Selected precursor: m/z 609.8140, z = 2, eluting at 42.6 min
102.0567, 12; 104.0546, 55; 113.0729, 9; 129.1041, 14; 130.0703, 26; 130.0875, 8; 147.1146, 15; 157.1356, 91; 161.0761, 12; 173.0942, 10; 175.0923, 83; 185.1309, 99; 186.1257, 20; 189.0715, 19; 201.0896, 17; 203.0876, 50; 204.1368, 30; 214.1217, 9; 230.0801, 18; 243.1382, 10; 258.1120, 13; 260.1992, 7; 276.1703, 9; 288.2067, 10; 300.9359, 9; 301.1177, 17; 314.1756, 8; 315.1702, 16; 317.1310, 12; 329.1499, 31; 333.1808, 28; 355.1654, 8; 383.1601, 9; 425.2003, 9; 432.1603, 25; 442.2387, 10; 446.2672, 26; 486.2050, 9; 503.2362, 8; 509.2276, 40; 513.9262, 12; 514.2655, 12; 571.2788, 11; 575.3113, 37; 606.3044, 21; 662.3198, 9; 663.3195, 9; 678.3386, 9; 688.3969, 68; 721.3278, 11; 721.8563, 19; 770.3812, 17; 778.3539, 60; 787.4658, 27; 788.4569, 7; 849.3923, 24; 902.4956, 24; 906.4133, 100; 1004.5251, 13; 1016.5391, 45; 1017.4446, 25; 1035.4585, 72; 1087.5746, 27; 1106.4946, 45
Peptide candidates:
#1 MANDVIEIEGK (prob. 99%)
Modifications: none | Chemical formula: C51H87N13O19S | Calculated mass: 1217.5962 Da | Precursor mass error: +14.2 ppm | Bonds covered: 10 of 10 | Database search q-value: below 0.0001 | From protein: Translation initiation factor IF-1 (infA, A0AB35G0H3) | Organism: Leuconostoc gelidum | Precursor neutral mass: 1217.613 Da | Residues whose order the peaks leave open: none
Interpreted peaks:
175.0923,a2
688.3969,y6
104.0546,imm(M)
203.0876,b2
1016.5391,y9
575.3113,y5
329.1499,int(NDV)
204.1368,y2
333.1808,y3
787.4658,y7
1087.5746,y10
446.2672,y4
432.1603,b4
902.4956,y8
186.1257,y2-H2O
301.1177,int(AND)
315.1702,y3-H2O
147.1146,y1
129.1041,y1-H2O
102.0567,imm(E)
317.1310,b3
442.2387,int(NDVI)
130.0875,y1-NH3

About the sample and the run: Sample details: material: bacterial cells; medium: meat simulation medium; time: exponential growth phase. Digestion was done with trypsin. For these measurements the instrument was Q Exactive HF-X and fragmentation was done by HCD.